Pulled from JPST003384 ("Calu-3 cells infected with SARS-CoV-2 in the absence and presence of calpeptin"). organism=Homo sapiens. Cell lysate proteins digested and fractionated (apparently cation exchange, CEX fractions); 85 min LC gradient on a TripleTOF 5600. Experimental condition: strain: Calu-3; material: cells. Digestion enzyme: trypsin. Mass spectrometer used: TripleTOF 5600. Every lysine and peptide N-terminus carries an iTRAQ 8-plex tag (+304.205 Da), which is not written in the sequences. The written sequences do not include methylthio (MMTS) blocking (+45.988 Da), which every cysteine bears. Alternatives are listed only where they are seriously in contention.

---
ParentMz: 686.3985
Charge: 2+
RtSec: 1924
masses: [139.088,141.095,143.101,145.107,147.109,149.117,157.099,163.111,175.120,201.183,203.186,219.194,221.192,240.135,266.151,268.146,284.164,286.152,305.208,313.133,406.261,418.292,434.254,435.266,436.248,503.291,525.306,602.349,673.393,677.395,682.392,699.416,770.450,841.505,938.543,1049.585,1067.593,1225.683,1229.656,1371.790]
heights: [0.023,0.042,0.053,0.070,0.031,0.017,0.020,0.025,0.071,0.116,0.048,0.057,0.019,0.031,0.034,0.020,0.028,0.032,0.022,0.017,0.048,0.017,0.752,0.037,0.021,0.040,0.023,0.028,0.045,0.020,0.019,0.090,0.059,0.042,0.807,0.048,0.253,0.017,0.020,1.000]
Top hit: EPAAPVSIQR
Reliability: almost certain
Calculated monoisotopic mass: 1370.7825 Da; Explained intensity: 76%; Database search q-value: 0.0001; Protein match: LIM and SH3 domain protein 1 (LASP1, Q14847); Residues: 188-197; Species: Homo sapiens; Neutral mass: 1370.782 Da
Ions assigned: 175.120 [y1]; 240.135 [internal PAA]; 266.151 [internal PVS-H2O]; 284.164 [internal PVS]; 286.152 [y2-NH3]; 406.261 [a1]; 434.254 [b1]; 503.291 [y4]; 525.306 [internal PVSIQ]; 602.349 [b3]; 673.393 [b4]; 677.395 [precursor-H2O^2]; 682.392 [y6-NH3]; 699.416 [y6]; 770.450 [b5]; 841.505 [y8]; 938.543 [y9]; 1371.790 [precursor]